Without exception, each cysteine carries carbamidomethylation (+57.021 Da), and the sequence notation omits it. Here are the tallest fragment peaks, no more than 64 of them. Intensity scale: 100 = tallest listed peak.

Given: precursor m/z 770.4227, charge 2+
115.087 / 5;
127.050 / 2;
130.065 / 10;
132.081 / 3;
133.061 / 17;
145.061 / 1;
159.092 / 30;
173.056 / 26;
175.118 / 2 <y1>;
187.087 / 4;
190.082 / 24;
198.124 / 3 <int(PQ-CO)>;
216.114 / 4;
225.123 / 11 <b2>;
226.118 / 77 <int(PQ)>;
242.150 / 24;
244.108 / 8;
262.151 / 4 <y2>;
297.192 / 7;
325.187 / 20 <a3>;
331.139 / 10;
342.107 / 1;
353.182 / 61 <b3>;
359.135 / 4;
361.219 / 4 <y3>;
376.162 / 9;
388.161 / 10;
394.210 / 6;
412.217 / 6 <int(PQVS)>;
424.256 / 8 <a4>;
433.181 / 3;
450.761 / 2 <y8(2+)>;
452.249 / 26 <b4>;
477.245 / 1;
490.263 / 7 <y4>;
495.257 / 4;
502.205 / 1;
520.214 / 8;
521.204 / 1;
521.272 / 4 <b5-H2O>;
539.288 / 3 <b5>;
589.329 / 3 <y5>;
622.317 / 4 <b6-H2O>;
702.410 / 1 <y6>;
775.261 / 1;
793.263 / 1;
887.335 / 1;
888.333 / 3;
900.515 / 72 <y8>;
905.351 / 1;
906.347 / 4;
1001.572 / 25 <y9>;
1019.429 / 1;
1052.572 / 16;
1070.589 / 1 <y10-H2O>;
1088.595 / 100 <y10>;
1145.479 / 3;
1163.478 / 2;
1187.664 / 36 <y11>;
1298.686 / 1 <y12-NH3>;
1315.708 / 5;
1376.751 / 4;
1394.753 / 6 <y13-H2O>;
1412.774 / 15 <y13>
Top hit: [Formyl]-VPQVSTPTLVEVSR - 0.90
Calculated monoisotopic mass: 1538.8304 Da | Intensity explained: 66% | Bonds covered: 12 of 13 | Order taken from the database: P7-T8

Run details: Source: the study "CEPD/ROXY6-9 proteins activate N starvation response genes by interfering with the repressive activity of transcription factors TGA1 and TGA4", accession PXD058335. The sample analysed here came from Arabidopsis thaliana. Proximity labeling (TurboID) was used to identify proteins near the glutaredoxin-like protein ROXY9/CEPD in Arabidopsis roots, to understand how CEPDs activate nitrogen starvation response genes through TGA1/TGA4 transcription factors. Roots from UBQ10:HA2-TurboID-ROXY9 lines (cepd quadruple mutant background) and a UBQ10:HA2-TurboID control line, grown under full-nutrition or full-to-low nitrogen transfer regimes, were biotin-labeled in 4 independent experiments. Roots labeled with 150 µM biotin for 1 h; streptavidin bead enrichment of biotinylated proteins, SDS-PAGE in-gel trypsin digest, C18 StageTip cleanup; nanoLC-MS/MS on Q Exactive HF, DDA top10 HCD. Sample conditions: strain: Col-0; material: root; treatment: biotin 150 µM, 1 h; extract: streptavidin pull-down of biotinylated proteins. The peptides result from digestion with trypsin. The mass spectrometer was Q Exactive HF. These are deconvoluted peaks, so an ion of higher charge, the precursor included, can appear at its 1+ m/z.